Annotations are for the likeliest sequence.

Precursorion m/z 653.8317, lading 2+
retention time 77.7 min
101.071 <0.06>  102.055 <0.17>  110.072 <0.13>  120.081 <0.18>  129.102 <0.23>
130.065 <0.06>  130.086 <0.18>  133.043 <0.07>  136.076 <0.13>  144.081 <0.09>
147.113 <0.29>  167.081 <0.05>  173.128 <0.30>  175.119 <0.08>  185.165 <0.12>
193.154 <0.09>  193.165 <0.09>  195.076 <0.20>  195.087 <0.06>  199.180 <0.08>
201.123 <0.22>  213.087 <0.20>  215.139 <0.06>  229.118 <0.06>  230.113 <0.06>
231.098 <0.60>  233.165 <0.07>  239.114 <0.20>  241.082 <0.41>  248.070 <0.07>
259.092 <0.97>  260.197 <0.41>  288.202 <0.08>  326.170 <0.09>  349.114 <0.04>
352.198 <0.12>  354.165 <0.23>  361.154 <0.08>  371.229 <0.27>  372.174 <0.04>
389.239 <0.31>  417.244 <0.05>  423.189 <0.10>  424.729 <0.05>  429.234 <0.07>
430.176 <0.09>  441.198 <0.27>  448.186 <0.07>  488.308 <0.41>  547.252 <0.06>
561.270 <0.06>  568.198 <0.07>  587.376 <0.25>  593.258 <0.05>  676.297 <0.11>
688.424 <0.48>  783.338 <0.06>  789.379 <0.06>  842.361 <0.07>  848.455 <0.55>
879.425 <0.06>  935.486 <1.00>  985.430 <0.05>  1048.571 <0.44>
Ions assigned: y1 (147.113), y2 (260.197), y3 (389.239), y4 (488.308), y5 (587.376), y6 (688.424), y7 (848.455), y7(2+) (424.729), y8 (935.486), y9 (1048.571), b2 (259.092), b3 (372.174), y1-H2O (129.102), y1-NH3 (130.086), y3-H2O (371.229), b2-H2O (241.082), b3-H2O (354.165), b4-H2O (441.198), a1 (102.055), a2 (231.098), int(LS-CO) (173.128), int(LS) (201.123), int(VE) (229.118), int(SC[+57.0215]) (248.070), int(LSC[+57.0215]) (361.154), int(TVVE) (429.234), int(SC[+57.0215]TV) (448.186), imm(C(cam)) (133.043)
Matches:
1) EELSC[+57.0215]TVVELK - confident, 99%
PTMs: carbamidomethylation on C5 | Theoretical neutral mass: 1305.6486 Da | Bond coverage: 9 of 10 | Organism: Homo sapiens | Order not shown by the fragments: none

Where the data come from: The biological source of the sample is Homo sapiens. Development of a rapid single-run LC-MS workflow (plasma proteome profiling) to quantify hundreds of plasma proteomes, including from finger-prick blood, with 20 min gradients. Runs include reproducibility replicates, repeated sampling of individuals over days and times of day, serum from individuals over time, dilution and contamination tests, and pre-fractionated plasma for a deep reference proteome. The sample: extract: depleted plasma, basic reversed-phase peptide fraction; fraction: 4. Precursors were fragmented using HCD.